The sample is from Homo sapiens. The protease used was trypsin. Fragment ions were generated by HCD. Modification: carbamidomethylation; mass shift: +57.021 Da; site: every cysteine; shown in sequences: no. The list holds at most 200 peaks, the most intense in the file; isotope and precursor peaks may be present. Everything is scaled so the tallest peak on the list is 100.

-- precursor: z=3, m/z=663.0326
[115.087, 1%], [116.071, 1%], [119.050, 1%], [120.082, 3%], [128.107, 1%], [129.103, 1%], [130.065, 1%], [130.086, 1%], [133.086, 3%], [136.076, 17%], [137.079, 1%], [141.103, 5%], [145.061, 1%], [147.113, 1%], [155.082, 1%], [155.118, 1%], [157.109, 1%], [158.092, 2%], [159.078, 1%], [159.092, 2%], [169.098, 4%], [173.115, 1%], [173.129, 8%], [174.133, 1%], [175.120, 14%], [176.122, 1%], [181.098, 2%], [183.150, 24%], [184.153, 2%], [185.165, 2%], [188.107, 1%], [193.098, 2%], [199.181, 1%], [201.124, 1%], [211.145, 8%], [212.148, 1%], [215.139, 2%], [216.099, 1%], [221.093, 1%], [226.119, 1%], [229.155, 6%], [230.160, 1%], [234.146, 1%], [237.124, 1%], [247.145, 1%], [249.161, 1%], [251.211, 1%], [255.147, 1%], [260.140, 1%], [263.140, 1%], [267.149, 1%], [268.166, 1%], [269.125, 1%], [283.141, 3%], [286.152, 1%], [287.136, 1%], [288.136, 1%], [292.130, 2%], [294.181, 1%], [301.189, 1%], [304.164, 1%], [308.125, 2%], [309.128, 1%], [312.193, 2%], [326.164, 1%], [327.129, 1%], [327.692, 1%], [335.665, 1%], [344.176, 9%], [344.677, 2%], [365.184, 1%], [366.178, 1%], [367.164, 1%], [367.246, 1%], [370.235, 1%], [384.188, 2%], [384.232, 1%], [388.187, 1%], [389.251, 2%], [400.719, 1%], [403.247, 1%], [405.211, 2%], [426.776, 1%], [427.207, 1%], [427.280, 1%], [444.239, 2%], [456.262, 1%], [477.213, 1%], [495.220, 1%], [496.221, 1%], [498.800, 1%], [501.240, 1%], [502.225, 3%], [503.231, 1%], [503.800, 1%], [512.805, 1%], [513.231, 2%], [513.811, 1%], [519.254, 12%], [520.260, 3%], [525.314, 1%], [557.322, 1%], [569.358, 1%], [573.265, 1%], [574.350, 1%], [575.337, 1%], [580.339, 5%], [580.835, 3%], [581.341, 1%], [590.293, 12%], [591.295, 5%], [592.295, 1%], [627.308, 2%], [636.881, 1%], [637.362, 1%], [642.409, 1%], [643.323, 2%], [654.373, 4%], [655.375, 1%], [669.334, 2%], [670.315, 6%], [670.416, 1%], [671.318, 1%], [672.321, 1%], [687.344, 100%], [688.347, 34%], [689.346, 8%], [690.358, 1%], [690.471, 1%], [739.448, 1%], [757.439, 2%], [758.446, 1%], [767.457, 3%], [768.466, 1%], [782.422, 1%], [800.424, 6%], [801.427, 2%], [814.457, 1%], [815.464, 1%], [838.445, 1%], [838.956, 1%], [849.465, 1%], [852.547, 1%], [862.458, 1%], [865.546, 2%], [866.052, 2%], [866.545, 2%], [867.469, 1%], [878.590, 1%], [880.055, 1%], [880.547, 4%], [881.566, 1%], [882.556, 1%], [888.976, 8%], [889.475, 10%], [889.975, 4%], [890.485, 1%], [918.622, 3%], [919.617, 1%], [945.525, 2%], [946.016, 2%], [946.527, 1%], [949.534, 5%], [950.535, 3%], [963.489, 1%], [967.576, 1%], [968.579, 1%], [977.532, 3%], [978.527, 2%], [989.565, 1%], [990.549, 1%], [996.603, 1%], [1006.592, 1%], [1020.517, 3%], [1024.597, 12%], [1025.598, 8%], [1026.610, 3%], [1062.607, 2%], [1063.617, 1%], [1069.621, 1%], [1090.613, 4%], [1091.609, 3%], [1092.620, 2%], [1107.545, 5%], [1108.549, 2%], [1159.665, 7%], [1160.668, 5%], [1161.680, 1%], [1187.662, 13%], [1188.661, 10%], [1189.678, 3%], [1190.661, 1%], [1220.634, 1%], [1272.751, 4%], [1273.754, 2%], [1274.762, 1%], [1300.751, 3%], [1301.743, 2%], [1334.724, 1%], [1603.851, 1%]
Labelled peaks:
136.076  Y immonium
137.079  Y immonium iso1
141.103  internal PA-CO
145.061  internal SG
157.109  y1-H2O
158.092  y1-NH3
159.092  W immonium
169.098  internal PA
173.129  internal LS-CO
174.133  internal LS-CO iso1
175.120  y1
176.122  y1 iso1
183.150  a2
184.153  a2 iso1
193.098  internal GY-CO
201.124  internal LS
211.145  b2
212.148  b2 iso1
215.139  internal IT
216.099  internal NT
221.093  internal GY
260.140  internal TW-CO
283.141  internal PAN
286.152  y2-H2O
287.136  y2-NH3
288.136  internal TW
294.181  b3-H2O
304.164  y2
308.125  internal SGY
309.128  internal SGY iso1
312.193  b3
327.692  b5^2
335.665  y6-NH3^2
344.176  y6^2
344.677  y6^2 iso1
384.188  internal PANT
384.232  b6^2
388.187  y3-NH3
400.719  y7^2
405.211  y3
444.239  internal TWR
501.240  y4-H2O
502.225  y4-NH3
503.231  y4-NH3 iso1
503.800  b9-H2O^2
512.805  b9^2
513.231  internal PANTE
519.254  y4
520.260  y4 iso1
557.322  internal ITWR
569.358  internal WRLL
573.265  y5-NH3
590.293  y5
591.295  y5 iso1
592.295  y5 iso2
654.373  b5
655.375  b5 iso1
669.334  y6-H2O
670.315  y6-NH3
671.318  y6-NH3 iso1
672.321  y6-NH3 iso2
687.344  y6
688.347  y6 iso1
689.346  y6 iso2
767.457  b6
768.466  b6 iso1
782.422  y7-H2O
800.424  y7
801.427  y7 iso1
838.445  y14^2
852.547  a7
880.547  b7
888.976  y15^2
889.475  y15^2 iso1
889.975  y15^2 iso2
945.525  y16^2
963.489  y8
967.576  b8
996.603  a9
1006.592  b9-H2O
1020.517  y9
1024.597  b9
1025.598  b9 iso1
1026.610  b9 iso2
1107.545  y10
1108.549  y10 iso1
1159.665  a10
1160.668  a10 iso1
1161.680  a10 iso2
1187.662  b10
1188.661  b10 iso1
1220.634  y11
1272.751  a11
1273.754  a11 iso1
1274.762  a11 iso2
1300.751  b11
1301.743  b11 iso1
Best candidate: PITWRLLSGYLPANTER
Match confidence: 99%
Modifications: none
Molecular formula: C91H143N25O25
Calculated mass: 1986.0687 Da
Mass error: +3.7 ppm
Protein match: TBC1 domain family member 22B (TBC1D22B, Q9NU19)
Position in protein: 217-233
Taxon: Homo sapiens
Order not shown by the fragments: W4-R5